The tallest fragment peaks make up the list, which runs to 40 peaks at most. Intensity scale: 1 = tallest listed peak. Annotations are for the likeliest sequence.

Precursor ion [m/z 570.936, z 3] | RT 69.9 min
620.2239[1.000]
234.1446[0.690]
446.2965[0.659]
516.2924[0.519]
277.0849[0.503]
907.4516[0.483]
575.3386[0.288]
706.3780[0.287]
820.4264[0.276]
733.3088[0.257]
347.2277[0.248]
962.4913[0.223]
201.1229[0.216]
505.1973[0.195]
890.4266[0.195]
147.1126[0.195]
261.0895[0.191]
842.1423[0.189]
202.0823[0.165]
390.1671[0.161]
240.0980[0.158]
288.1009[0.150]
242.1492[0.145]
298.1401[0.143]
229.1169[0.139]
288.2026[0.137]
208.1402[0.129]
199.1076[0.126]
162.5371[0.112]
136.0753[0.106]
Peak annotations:
- y(1), 147.1126
- IS internal, 201.1229
- SN internal, 202.0823
- ID internal, 229.1169
- y(2), 234.1446
- ME internal, 261.0895
- b(2), 277.0849
- y(3), 347.2277
- b(3), 390.1671
- y(4), 446.2965
- b(4), 505.1973
- y(5), 575.3386
- b(5), 620.2239
- y(6), 706.3780
- b(6), 733.3088
- y(7), 820.4264
- y(8)-NH3, 890.4266
- y(8), 907.4516
Leading candidate: M[+15.9949]EIDDLASNMEVISK
ID confidence: 99%
PTMs: oxidation on M1
Monoisotopic mass: 1709.7852 Da
Explained intensity: 74%
Backbone bonds with an ion: 13 of 14
Species: Mus musculus

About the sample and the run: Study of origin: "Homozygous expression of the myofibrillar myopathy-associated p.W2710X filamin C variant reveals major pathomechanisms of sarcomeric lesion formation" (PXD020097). Taxon: Mus musculus. Sample conditions: material: soleus muscle fiber sarcoplasm, laser-microdissected; extract: tryptic digest. Protein cleavage by trypsin. Mass spectrometer: Q Exactive.